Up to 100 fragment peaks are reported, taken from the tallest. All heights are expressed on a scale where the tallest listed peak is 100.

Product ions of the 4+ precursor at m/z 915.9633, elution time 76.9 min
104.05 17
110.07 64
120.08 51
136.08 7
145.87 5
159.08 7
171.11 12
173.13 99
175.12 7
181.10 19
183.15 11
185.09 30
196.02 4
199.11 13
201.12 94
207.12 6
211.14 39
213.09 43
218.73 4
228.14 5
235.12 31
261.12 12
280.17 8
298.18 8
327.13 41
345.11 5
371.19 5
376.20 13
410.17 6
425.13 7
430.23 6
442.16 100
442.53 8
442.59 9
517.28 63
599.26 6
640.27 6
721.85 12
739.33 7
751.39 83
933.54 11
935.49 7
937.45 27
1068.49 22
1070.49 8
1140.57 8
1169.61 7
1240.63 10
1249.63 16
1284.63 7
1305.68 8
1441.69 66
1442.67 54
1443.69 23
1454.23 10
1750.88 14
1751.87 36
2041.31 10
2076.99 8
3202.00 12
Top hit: SLIPDNDPTVLFTTAGMHPLVPYLMGEPHPSGTR
Estimated probability: 0.90
Next best: n/a
Precursor mass error: +3.4 ppm
Matched intensity: 76%
Backbone bonds with an ion: 9 of 33
Protein match: Alanine--tRNA ligase (alaS, A0A0B7GYM9)
Protein positions: 30-63
Neutral mass: 3659.824 Da
Stretches of unproven order: S1-L2, I3-H18, P19-V21, P22-Y23, G26-E27, P28-H29, P30-T33
Explained peaks: 104.05 [imm. M] | 110.07 [imm. H] | 120.08 [imm. F] | 136.08 [imm. Y] | 159.08 [int GT] | 171.11 [int PT-CO] | 173.13 [a2] | 175.12 [y1] | 181.10 [int PT-H2O] | 183.15 [int IP-CO] | 185.09 [int PS] | 199.11 [int PT] | 201.12 [b2] | 207.12 [int HP-CO] | 211.14 [int IP] | 213.09 [int PD] | 235.12 [int HP] | 261.12 [int PY] | 280.17 [int PTV-H2O] | 298.18 [int PTV] | 327.13 [int PDN] | 345.11 [int DND] | 376.20 [y7^2] | 442.16 [int PDND] | 517.28 [y5] | 751.39 [y7] | 937.45 [y9] | 1068.49 [y10] | 1240.63 [b23^2] | 1441.69 [y13] | 1750.88 [y16]

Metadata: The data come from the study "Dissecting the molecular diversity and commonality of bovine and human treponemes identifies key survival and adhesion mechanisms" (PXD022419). The sample: material: cell pellet. Proteins were cut into peptides with trypsin. MS instrument: Q Exactive.